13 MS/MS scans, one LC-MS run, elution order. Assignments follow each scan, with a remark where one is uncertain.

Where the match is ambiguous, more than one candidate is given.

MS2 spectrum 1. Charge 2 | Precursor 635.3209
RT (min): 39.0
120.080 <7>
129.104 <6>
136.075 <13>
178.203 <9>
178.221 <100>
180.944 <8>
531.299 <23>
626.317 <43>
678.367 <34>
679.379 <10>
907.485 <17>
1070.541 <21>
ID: QAYTQFGGK[GG]R 90%
Source protein: Proteasome subunit alpha type-4 (PSMA4, P25789)
Protein positions: 119-128
Interpreted peaks:
immonium F 120.080
immonium Y 136.075
y4 531.299
precursor-H2O++ 626.317
y5 678.367
y7 907.485
y8 1070.541

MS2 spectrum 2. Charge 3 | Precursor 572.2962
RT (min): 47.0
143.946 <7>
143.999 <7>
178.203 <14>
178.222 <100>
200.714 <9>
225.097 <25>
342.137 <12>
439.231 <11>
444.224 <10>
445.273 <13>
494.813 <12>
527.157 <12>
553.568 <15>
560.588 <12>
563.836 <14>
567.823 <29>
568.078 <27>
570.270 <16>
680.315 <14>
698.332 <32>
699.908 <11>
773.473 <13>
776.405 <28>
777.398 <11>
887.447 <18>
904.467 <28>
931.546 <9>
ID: SHTIMQIQC[Carbamidomethyl]K[GG]GGLK 80% or SHTIMQIQC[Carbamidomethyl]KGGLK[GG] 5%
Positional isomers that this scan does not fully resolve.
Source protein: Phosphatidylinositol 4,5-bisphosphate 3-kinase catalytic subunit alpha isoform (PIK3CA, P42336)
Protein positions: 854-867
Interpreted peaks (best match):
b2 225.097
b4 439.231
y7-NH3++ 444.224
b5 570.270
b6-H2O 680.315
b6 698.332
y6 776.405
y7-NH3 887.447
y7 904.467

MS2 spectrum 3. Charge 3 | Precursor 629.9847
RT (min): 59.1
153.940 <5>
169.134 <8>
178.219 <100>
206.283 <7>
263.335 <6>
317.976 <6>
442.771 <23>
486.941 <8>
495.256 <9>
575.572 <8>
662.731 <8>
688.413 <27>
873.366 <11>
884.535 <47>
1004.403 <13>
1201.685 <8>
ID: AEDK[GG]EWMPVTK[GG]LGR 25%
Interpreted peaks:
y7++ 442.771
y5 688.413
b6 873.366
y7 884.535

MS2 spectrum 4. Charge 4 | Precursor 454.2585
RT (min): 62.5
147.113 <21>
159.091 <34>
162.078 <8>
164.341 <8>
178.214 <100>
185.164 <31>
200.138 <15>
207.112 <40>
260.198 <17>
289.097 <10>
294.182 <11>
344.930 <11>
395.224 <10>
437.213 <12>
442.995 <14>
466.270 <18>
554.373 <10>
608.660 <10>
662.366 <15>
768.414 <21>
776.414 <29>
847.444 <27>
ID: LVK[GG]VWNLANC[Carbamidomethyl]K[GG]LK 85%
Source protein: Small ribosomal subunit protein RACK1 (RACK1, P63244)
Protein positions: 173-185
Interpreted peaks:
y1 147.113
immonium W 159.091
a2 185.164
y2 260.198
b4 554.373
y4 662.366
y5 776.414
y6 847.444

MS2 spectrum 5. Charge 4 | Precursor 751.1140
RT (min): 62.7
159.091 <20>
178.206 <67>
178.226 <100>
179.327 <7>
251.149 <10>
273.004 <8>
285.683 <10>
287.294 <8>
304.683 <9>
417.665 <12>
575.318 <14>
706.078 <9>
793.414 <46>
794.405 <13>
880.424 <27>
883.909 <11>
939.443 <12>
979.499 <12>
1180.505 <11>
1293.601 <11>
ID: LHTIEQAWEQETK[GG]LGNESSMDK[GG]AK 35%
Interpreted peaks:
immonium W 159.091
b2 251.149
y4 575.318
b7 793.414
y7 880.424
b8 979.499
y10 1180.505
y11 1293.601

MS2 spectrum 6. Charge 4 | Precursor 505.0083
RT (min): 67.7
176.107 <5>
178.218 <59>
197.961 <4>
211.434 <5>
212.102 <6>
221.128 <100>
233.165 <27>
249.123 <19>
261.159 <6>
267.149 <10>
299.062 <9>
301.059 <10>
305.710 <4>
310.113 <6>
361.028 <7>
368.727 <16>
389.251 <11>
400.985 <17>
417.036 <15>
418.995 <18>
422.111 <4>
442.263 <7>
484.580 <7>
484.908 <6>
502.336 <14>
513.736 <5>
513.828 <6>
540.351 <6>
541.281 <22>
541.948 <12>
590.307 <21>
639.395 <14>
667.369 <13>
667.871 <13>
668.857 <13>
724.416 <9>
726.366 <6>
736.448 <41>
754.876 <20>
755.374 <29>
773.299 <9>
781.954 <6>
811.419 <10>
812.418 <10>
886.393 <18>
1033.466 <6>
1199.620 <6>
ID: TFFIGDHANMFPHLK[GG]K 95%
Source protein: UDP-N-acetylglucosamine--peptide N-acetylglucosaminyltransferase 110 kDa subunit (OGT, O15294)
Protein positions: 702-717
Interpreted peaks:
a2 221.128
internal FI-CO 233.165
b2 249.123
internal FI 261.159
internal GDH 310.113
y5++ 368.727
y2 389.251
y6++ 442.263
y11+++ 484.580
y3 502.336
y13+++ 541.281
y14+++ 590.307
y4 639.395
y10++ 668.857
y11++ 726.366
y5 736.448
y12++ 754.876
y12++ M+1 755.374
y13++ 811.419

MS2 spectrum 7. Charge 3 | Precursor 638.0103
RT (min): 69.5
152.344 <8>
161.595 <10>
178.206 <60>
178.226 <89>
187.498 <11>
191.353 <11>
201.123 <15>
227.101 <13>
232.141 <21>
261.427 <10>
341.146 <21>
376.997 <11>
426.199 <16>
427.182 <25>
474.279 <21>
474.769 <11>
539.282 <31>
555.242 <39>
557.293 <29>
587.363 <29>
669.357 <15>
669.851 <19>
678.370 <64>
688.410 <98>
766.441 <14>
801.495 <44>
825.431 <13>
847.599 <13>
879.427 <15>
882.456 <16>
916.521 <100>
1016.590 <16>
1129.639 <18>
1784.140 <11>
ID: QTVDIPENVDITLK[GG]GR 99%
Source protein: Large ribosomal subunit protein uL6 (RPL9, P32969)
Protein positions: 8-23
Interpreted peaks:
internal TV 201.123
internal PE 227.101
y2 232.141
internal PEN 341.146
b4-H2O 426.199
b4-NH3 427.182
y3 474.279
b5-H2O 539.282
internal PENVD 555.242
b5 557.293
y4 587.363
y11-H2O++ 669.357
y11-NH3++ 669.851
y11++ 678.370
y5 688.410
y6 801.495
b8-H2O 879.427
y7 916.521
y9 1129.639

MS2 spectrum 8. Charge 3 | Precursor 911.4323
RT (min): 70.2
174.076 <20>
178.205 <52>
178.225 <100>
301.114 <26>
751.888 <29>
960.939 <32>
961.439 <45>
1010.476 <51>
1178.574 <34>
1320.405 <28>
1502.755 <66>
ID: GENLEAVVC[Carbamidomethyl]EEPQVK[GG]YSTLHTQS 60%
Interpreted peaks:
b3 301.114
y12++ 751.888
y15++ 960.939
y15++ M+1 961.439
y16++ 1010.476
y9 1178.574
y12 1502.755

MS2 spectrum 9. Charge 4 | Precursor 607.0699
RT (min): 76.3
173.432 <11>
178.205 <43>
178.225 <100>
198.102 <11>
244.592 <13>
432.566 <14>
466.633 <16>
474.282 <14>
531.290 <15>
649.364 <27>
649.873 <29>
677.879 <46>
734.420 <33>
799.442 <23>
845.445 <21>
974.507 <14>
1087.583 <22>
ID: EADTVELAELGPLLEEK[GG]GK[GG]R 25%
Interpreted peaks:
y3 474.282
y9++ 649.364
y10++ 677.879
y11++ 734.420
y5 845.445
y6 974.507
y7 1087.583

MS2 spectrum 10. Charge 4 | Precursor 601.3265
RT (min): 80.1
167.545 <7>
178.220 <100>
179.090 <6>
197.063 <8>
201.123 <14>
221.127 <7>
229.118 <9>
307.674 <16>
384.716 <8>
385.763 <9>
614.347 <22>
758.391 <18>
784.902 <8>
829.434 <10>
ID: FTGLSK[GG]EELLK[GG]VAGSPGWVR 30%
Interpreted peaks:
a2 221.127
y5++ 307.674
y5 614.347
y7 758.391
y8 829.434

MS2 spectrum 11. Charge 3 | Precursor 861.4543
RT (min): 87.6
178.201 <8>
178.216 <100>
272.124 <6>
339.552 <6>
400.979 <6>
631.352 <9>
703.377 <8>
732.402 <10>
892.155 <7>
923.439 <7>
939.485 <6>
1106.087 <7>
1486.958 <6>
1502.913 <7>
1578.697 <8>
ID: GDVVLQSDHVIETLTK[GG]TALSANR as its M+1 isotope 50% or GDVVLQ[Deamidated]SDHVIETLTK[GG]TALSANR 10%
Either deamidation, or the instrument picked a heavier isotope.
Interpreted peaks (best match):
b3 272.124
y6 631.352
y7 732.402
y19++ 1106.087

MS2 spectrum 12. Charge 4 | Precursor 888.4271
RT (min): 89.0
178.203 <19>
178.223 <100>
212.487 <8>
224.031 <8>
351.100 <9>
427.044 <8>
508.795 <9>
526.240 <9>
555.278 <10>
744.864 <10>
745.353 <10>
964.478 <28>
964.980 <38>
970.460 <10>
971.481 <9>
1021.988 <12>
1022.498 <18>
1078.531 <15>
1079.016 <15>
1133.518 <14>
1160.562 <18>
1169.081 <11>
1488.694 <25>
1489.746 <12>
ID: VVEEIN[Deamidated]GNNYVYIDPTQLPYDHK[GG]WEFPR 45% or VVEEINGNN[Deamidated]YVYIDPTQLPYDHK[GG]WEFPR 10% or VVEEINGN[Deamidated]NYVYIDPTQLPYDHK[GG]WEFPR 10%
Interpreted peaks (best match):
y10++ 744.864
y14++ 964.478
y14++ M+1 964.980
b9 970.460
y15++ 1021.988
y15++ M+1 1022.498
y16++ 1078.531
b10 1133.518
y10 1488.694

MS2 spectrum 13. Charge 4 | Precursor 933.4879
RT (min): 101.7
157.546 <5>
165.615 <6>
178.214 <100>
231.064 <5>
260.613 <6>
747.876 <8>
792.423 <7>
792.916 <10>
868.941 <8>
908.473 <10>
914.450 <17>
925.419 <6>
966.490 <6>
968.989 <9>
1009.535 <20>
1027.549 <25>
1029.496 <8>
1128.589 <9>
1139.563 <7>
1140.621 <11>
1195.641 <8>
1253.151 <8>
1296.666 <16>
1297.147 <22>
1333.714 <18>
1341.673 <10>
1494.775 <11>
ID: K[GG]LELSDNIISGGLEVLAEK[GG]C[Carbamidomethyl]PNLTYLNLSGNK 30%
Interpreted peaks:
b14++ 792.423
y8 908.473
b7 914.450
y9 1009.535
b8 1027.549
b9 1140.621
y20++ 1195.641
b22-NH3++ 1296.666
y12 1333.714

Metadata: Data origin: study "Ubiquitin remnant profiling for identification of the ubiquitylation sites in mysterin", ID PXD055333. The sample is from Homo sapiens. Experimental condition: strain: HEK293T; material: cells; extract: K-ε-GG ubiquitin remnant peptide enrichment. Digest: trypsin. Instrument used: Orbitrap Fusion Lumos. Fragmentation used: HCD.